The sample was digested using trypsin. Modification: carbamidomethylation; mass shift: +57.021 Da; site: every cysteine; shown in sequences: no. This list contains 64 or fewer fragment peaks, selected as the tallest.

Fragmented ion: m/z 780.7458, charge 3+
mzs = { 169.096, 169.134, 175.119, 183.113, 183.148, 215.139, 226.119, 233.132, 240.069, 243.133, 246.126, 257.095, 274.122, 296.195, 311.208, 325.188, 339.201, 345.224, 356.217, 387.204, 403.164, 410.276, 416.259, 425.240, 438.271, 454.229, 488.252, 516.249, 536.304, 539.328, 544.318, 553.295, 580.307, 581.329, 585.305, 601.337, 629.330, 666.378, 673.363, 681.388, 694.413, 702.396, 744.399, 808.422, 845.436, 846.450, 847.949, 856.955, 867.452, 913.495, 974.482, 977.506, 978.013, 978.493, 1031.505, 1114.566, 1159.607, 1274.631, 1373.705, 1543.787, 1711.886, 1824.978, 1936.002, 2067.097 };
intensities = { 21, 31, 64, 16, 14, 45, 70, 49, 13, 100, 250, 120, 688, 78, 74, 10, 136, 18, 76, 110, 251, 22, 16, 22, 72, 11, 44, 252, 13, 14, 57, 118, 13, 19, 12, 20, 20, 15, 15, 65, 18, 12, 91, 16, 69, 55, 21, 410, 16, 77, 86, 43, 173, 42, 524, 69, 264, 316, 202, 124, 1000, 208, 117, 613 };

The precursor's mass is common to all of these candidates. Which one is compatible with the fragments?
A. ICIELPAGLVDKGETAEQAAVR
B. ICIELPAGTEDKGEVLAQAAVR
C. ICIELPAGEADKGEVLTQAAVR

ICIELPAGLVDKGETAEQAAVR, choice A.

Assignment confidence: confident, 99%
Peak identities: 175.12 (y1); 345.22 (y3); 416.26 (y4); 544.32 (y5); 673.36 (y6); 744.40 (y7); 845.44 (y8); 974.48 (y9); 1031.51 (y10); 1159.61 (y11); 580.31 (y11++); 1274.63 (y12); 1373.71 (y13); 1543.79 (y15); 1711.89 (y17); 1824.98 (y18); 977.51 (y19++); 2067.10 (y20); 274.12 (b2); 387.20 (b3); 516.25 (b4); 629.33 (b5); 847.95 (y17-NH3++); 1936.00 (y19-H2O); 246.13 (a2); 488.25 (a4); 601.34 (a5); 169.10 (PA internal); 215.14 (IE-CO internal); 226.12 (PAG internal); 243.13 (IE internal); 339.20 (LPAG internal); 356.22 (IEL internal); 403.16 (CIE internal); 438.27 (PAGLV internal); 553.30 (PAGLVD internal)